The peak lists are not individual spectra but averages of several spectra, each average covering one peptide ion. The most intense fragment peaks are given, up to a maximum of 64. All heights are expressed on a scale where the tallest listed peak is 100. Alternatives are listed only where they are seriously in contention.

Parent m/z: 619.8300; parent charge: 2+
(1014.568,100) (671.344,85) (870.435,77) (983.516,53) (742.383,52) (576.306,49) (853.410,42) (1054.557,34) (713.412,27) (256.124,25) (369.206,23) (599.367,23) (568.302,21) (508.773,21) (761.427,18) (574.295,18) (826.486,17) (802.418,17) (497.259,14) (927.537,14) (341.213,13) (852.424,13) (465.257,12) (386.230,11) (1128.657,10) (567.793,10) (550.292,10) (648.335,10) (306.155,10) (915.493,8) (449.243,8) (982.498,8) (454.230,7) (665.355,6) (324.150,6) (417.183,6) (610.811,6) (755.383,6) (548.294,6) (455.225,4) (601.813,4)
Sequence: SPALQAPHLTGF (0.99)
Formula: C57H87N15O16
Calculated mass: 1237.6455 Da
Cleavages seen: 10 of 11
Order not shown by the fragments: G11-F12
Peak identities: 324.150 y3, 574.295 y5, 671.344 y6, 742.383 y7, 870.435 y8, 983.516 y9, 1054.557 y10, 576.306 y11++, 256.124 b3, 369.206 b4, 497.259 b5, 568.302 b6, 665.355 b7, 802.418 b8, 915.493 b9, 508.773 b10++, 852.424 y8-H2O, 853.410 y8-NH3, 567.793 y11-NH3++, 550.292 b6-H2O, 648.335 b7-NH3, 449.243 b9-H2O++, 341.213 a4, 610.811 p-H2O++, 306.155 internal-APH

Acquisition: The sample derives from Zea mays. Fragmentation technique: CID.